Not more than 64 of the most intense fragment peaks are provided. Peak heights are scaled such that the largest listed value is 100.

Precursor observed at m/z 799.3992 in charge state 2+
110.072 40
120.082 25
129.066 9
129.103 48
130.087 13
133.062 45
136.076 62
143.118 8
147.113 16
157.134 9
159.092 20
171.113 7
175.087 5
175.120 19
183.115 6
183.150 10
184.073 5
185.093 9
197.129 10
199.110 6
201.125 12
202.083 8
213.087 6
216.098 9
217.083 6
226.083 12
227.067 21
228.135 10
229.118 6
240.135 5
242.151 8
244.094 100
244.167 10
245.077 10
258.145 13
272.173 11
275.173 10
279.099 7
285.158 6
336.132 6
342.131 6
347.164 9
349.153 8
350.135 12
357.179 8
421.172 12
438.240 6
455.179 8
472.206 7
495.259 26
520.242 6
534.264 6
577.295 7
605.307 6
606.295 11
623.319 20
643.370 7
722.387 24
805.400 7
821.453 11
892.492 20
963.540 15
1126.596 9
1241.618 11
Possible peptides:
1. DQIDYAAVVQGYQK: confident
Modified residues: none | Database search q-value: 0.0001 | Stretches of unproven order: D1-Q2
Fragment matches: 147.113 y1 | 275.173 y2 | 438.240 y3 | 495.259 y4 | 623.319 y5 | 722.387 y6 | 821.453 y7 | 892.492 y8 | 963.540 y9 | 1126.596 y10 | 1241.618 y11 | 244.094 b2 | 357.179 b3 | 472.206 b4 | 129.103 y1-H2O | 130.087 y1-NH3 | 258.145 y2-NH3 | 606.295 y5-NH3 | 226.083 b2-H2O | 227.067 b2-NH3 | 455.179 b4-NH3 | 216.098 a2 | 143.118 int(AV-CO) | 171.113 int(AV) | 201.125 int(ID-CO) | 228.135 int(VQ) | 229.118 int(ID) | 242.151 int(QI) | 279.099 int(DY) | 285.158 int(VQG) | 349.153 int(QGY) | 350.135 int(DYA) | 421.172 int(DYAA) | 520.242 int(QIDY) | 136.076 imm Y

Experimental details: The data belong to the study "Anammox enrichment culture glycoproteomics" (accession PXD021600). The study's record names Candidatus Kuenenia stuttgartensis and Candidatus Brocadia sapporoensis. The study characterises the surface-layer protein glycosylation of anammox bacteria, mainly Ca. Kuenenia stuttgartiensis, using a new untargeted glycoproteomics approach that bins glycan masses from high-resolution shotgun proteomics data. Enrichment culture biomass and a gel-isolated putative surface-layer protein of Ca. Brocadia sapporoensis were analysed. The proteins underwent trypsin digestion. Spectra were acquired by HCD fragmentation; the instrument was Q Exactive.